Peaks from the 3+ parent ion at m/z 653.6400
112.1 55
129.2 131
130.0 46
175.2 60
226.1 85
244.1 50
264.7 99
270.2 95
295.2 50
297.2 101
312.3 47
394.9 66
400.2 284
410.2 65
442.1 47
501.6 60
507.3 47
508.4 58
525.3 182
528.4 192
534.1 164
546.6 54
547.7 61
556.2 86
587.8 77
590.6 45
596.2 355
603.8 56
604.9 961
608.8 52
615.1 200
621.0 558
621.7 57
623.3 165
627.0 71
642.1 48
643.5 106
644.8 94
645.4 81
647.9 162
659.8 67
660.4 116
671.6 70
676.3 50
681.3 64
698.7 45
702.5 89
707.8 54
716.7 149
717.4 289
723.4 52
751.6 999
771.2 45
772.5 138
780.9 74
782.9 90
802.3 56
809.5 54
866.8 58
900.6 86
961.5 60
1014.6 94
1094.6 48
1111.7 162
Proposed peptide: RGT(ph)LDQPPNQEDKPGAR
Confidence: secure, 99%
Mods: phosphorylation on T3
Elemental formula: C77H128N27O31P
Calculated mass: 1957.9007 Da
Bonds covered: 12 of 16
Source protein: CRACD-like protein (CRACDL, Q6NV74)
Protein positions: 835-851
Matched peaks:
a(1)	129.2
y(1)	175.2
b(5)²⁺	312.3
y(4)	400.2
b(4)	508.4
b(5)-H3PO4	525.3
y(5)	528.4
y(11)²⁺	604.9
precursor-H3PO4³⁺	621.0
b(5)	623.3
y(6)	643.5
precursor-H2O³⁺	647.9
b(12)²⁺	716.7
a(6)	723.4
b(6)	751.6
y(7)	772.5
y(14)²⁺	782.9
y(8)	900.6
y(9)	1014.6
y(10)-NH3	1094.6
y(10)	1111.7

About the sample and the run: Sample organism: Homo sapiens. Recorded for this sample: material: fresh frozen brain tissue; clinical group: glioblastoma multiforme. The instrument in this experiment was Orbitrap Fusion Lumos. Fragment tolerance: 0.5 m/z.